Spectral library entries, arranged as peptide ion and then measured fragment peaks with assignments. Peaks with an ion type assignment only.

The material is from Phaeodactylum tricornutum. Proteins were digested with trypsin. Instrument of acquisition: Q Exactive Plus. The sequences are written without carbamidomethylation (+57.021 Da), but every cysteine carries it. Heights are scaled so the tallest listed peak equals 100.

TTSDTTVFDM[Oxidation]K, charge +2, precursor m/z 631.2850
120.080 95 imm. F
129.102 94 y1-18
130.086 100 y1-17
147.112 39 y1
175.106 98 a2
185.091 43 b2-18
203.102 54 b2
230.148 21 y2-64
294.147 65 y2
345.175 11 y3-64
387.149 12 b4-18
405.159 10 b4
409.174 18 y3
492.244 27 y4-64
556.240 40 y4
591.307 13 y5-64
655.308 16 y5
756.354 13 y6
793.407 14 y7-64
857.395 13 y7
995.464 38 y9-64
1059.460 29 y9
ID confidence: 0.99

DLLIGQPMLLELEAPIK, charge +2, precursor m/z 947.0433
143.118 10 int. IG-28
147.113 10 y1
171.113 3 int. IG
183.149 6 int. PI-28
199.181 15 int. LL-28
201.123 46 a2
211.144 3 int. PI
227.175 14 int. LL
229.118 100 b2
243.134 4 int. LE
299.171 8 int. IGQ
324.190 2 b3-18
342.203 77 b3
357.249 20 y3
412.256 3 int. LIGQ
428.287 22 y4
455.283 12 b4
557.328 8 y5
584.312 7 int. PMLLE
627.361 3 y11(2+)
640.358 8 b6
670.420 10 y6
697.395 7 int. PMLLEL
799.460 12 y7
912.538 11 y8
1156.672 3 y10
1253.721 59 y11
1364.745 3 y12-17
1381.779 3 y12
1438.799 28 y13
1551.899 3 y14
ID confidence: 0.99

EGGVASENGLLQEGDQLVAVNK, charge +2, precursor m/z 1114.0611
171.113 6 int. VA
214.119 7 int. VN
244.092 20 b3
244.129 14 y2-17
261.155 67 y2
285.155 17 int. NGL
315.166 17 a4
325.150 29 b4-18
343.161 12 b4
360.224 24 y3
386.203 11 a5
396.187 27 b5-18
414.196 12 b5
431.261 100 y4
473.236 7 a6
483.217 13 b6-18
501.230 10 b6
530.329 29 y5
612.259 8 b7-18
643.413 15 y6
771.472 15 y7
783.325 24 b9-18
784.307 13 b9-17
896.412 9 b10-18
897.397 7 b10-17
914.419 6 b10
943.521 33 y9
1054.554 7 y10-18
1072.564 27 y10
1182.605 7 y11-18
1183.599 24 y11-17
1200.621 24 y11
1313.703 37 y12
1426.789 7 y13
1483.817 16 y14
1597.854 16 y15
1726.908 7 y16
1813.937 11 y17
ID confidence: 0.99

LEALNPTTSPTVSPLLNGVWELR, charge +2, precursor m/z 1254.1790
175.118 13 y1
181.097 5 int. PT-18
185.127 6 int. AL
199.107 6 int. PT
212.102 6 int. NP
215.139 7 a2
228.134 9 int. LN
243.133 24 b2
288.202 11 y2
299.170 14 int. ALN
313.150 3 int. NPT
314.170 43 b3
387.184 5 int. PTTS
399.259 5 a4
400.216 6 y3-17
417.244 5 y3
427.252 7 b4
428.211 12 int. EALN
524.265 9 b5-17
541.296 10 b5
603.321 9 y4
722.368 2 b7-17
759.415 8 y6
790.947 2 y14(2+)
873.458 15 y7
909.466 2 b9-18
910.460 3 b9-17
927.482 3 b9
984.029 9 y18(2+)
984.524 12 y18(2+) M+1
986.541 6 y8
1196.677 38 y10
1266.673 3 y11-17
1283.707 55 y11
1382.780 10 y12
1483.821 6 y13
1562.847 3 y14-18
1580.877 100 y14
1667.915 48 y15
1768.964 20 y16
1869.989 10 y17
1949.059 5 y18-18
1950.029 6 y18-17
1967.065 56 y18
2081.082 6 y19
ID confidence: 0.99